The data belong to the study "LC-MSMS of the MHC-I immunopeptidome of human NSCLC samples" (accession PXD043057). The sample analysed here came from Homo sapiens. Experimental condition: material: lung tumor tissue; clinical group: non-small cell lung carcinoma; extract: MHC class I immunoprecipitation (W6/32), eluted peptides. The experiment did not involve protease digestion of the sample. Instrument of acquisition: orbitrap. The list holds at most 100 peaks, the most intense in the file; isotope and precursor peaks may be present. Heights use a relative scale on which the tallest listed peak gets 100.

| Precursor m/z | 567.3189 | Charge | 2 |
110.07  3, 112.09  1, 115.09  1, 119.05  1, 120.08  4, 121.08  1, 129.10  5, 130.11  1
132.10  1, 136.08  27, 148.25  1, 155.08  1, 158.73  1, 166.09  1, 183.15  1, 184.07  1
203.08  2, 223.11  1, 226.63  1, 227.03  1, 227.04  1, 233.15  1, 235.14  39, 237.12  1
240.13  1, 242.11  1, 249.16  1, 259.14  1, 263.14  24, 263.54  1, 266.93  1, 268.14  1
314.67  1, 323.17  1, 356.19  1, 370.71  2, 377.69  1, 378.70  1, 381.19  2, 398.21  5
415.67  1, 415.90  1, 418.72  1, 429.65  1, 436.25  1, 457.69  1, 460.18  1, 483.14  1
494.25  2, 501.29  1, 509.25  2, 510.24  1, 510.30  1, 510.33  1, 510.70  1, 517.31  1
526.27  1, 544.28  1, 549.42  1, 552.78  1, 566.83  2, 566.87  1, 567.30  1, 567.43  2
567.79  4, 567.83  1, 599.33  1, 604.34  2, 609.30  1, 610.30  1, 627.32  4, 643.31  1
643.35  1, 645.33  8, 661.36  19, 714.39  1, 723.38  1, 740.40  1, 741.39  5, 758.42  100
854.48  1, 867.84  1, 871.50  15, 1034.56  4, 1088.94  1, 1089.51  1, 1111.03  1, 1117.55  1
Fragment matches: 132.10 (y1); 233.15 (y2); 517.31 (y4); 604.34 (y5); 661.36 (y6); 758.42 (y7); 871.50 (y8); 436.25 (y8^2); 1034.56 (y9); 263.14 (b2); 643.35 (y6-H2O); 740.40 (y7-H2O); 741.39 (y7-NH3); 370.71 (y7-H2O^2); 854.48 (y8-NH3); 235.14 (a2); 155.08 (internal-PG); 242.11 (internal-PGS); 398.21 (internal-PGSR); 526.27 (internal-PGSRQ); 627.32 (internal-PGSRQT); 112.09 (immonium R-NH3); 136.08 (immonium Y)
Candidates:
1. VYLPGSRQTL (confidence 99%)
Modified residues: none | Chemical formula: C51H84N14O15 | Bond coverage: 8 of 9 | Protein: Plectin (PLEC, Q15149) | Position in protein: 3832-3841 | Species: Homo sapiens